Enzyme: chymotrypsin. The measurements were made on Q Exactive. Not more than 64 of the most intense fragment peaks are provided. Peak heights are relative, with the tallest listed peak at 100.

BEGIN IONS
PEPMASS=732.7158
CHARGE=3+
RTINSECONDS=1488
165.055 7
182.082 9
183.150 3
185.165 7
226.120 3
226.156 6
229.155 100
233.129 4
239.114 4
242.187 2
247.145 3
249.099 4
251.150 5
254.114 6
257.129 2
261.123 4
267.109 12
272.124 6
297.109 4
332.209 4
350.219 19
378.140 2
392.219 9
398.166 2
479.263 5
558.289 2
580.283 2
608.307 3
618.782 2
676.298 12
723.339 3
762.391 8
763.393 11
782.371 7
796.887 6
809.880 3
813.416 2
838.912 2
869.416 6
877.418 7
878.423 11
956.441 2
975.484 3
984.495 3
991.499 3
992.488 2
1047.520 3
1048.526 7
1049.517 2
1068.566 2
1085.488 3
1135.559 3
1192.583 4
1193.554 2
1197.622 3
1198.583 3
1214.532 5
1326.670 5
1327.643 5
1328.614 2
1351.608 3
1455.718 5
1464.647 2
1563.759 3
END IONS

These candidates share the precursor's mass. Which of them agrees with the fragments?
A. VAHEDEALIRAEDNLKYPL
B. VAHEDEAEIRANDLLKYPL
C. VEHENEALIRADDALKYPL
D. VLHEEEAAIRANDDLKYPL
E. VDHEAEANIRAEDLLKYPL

Candidate D. Matched b and y ions per candidate: 7 for A, 6 for B, 6 for C, 11 for D and 7 for E.

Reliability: confident
Ions assigned: 185.165: a2, 229.155: y2, 233.129: YP-CO internal, 239.114: HE-CO internal, 242.187: LK internal, 249.099: HE-H2O internal, 251.150: LH internal, 254.114: EAA-H2O internal, 261.123: YP internal, 267.109: HE internal, 272.124: EAA internal, 332.209: b3-H2O, 350.219: b3, 392.219: y3, 479.263: b4, 608.307: b5, 782.371: b14++, 838.912: b15++, 975.484: b17-H2O++, 984.495: b17++, 992.488: b9, 1048.526: y9, 1563.759: b14